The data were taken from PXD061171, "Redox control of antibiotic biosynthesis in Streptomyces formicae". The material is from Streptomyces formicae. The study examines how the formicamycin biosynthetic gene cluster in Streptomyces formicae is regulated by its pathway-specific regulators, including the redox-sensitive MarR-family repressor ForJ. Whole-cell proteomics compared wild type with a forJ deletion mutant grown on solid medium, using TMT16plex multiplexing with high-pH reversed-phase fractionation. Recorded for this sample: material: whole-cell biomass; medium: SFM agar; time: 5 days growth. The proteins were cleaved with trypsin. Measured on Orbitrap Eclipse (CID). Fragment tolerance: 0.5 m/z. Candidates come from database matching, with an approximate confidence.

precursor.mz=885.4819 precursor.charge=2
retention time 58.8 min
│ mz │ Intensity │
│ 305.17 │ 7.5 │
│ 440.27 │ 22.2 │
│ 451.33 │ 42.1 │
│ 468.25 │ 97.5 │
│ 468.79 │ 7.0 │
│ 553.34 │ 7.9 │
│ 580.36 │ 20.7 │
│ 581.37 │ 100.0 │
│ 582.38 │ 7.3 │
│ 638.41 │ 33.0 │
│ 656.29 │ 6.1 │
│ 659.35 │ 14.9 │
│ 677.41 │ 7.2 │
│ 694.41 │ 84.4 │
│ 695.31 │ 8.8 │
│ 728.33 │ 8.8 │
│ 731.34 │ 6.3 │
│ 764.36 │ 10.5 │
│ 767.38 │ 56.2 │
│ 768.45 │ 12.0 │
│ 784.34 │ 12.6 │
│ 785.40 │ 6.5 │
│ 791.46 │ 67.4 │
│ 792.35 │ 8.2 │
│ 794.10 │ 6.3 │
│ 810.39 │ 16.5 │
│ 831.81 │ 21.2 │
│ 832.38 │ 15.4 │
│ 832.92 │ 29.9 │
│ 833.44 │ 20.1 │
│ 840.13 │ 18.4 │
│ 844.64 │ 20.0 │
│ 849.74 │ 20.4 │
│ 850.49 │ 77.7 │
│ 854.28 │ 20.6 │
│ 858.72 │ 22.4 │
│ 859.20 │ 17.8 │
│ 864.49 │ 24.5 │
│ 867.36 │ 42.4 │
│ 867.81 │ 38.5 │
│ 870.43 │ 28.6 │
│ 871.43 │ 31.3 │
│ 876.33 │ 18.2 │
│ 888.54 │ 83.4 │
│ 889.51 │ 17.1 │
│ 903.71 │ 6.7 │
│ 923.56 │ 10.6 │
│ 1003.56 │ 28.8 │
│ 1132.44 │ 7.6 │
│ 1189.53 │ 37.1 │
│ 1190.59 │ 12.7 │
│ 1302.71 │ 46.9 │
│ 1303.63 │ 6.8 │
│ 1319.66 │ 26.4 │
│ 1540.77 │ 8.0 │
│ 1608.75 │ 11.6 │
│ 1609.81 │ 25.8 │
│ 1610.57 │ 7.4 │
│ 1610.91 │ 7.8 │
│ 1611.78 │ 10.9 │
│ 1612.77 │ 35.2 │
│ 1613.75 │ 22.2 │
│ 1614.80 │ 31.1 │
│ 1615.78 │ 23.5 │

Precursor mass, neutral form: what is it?
1768.949 Da. Working: subtract the proton mass 1.00728 from the m/z, then multiply by 2.

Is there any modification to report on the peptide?
Yes, this peptide has a TMTpro tag on the N-terminus and a TMTpro tag on K10.

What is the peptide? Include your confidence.
1. (+304.21)-YLGEDPPNEK(+304.21) [0.99]

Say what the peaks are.
440.27 = a1; 451.33 = y1; 468.25 = b1; 553.34 = a2; 580.36 = y2; 581.37 = b2; 582.38 = b2+i; 638.41 = b3; 677.41 = y3-NH3; 694.41 = y3; 695.31 = y3+i; 767.38 = b4; 768.45 = b4+i; 791.46 = y4; 792.35 = y4+i; 864.49 = b5-H2O; 870.43 = y5-H2O; 876.33 = parent-H2O(2+); 888.54 = y5; 889.51 = y5+i; 1003.56 = y6; 1189.53 = y8; 1302.71 = y9; 1303.63 = y9+i; 1319.66 = b9

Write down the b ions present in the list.
b1, b2, b3, b4 and b9.

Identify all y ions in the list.
y1, y2, y3, y4, y5, y6, y8 and y9.

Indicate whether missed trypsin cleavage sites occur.
It has none.